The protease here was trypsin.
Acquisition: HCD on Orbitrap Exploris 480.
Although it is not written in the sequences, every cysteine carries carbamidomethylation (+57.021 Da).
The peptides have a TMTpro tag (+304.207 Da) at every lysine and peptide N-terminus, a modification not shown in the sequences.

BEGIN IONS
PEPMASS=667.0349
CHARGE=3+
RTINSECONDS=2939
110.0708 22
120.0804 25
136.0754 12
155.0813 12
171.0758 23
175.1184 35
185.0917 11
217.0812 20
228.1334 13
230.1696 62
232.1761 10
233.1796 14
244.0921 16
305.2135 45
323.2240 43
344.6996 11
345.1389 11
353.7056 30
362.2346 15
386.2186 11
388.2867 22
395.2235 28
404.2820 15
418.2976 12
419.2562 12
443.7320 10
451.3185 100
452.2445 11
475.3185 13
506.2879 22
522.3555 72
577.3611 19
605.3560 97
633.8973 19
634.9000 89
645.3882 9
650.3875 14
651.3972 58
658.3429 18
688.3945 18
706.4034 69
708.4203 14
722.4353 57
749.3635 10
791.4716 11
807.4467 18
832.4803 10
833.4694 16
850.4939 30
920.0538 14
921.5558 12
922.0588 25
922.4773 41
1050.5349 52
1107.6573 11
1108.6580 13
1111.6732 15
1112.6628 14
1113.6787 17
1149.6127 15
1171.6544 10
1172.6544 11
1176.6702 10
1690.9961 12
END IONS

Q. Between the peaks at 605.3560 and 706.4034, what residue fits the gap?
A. A gap of 101.0474 fits threonine (T), residue mass 101.0477.

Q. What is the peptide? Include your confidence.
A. {"GSGVTTDQVQAEAK": "99%"}

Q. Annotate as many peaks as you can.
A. 451.3185 (y1), 605.3560 (b4), 522.3555 (y2), 706.4034 (b5), 651.3972 (y3), 722.4353 (y4), 1050.5349 (b8), 305.2135 (cleaved tag), 922.4773 (b7), 850.4939 (y5), 506.2879 (b3), 217.0812 (internal-TD), 577.3611 (a4), 807.4467 (b6), 688.3945 (b5-18), 244.0921 (internal-DQ), 833.4694 (y5-17), 1149.6127 (b9), 362.2346 (b1), 228.1334 (internal-QV), 345.1389 (internal-TDQ), 832.4803 (y5-18)

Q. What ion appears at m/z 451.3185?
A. m/z 451.3185 is identified as y1, representing the last residue (K), charge 1+.

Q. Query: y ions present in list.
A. y1, y2, y3, y4 and y5.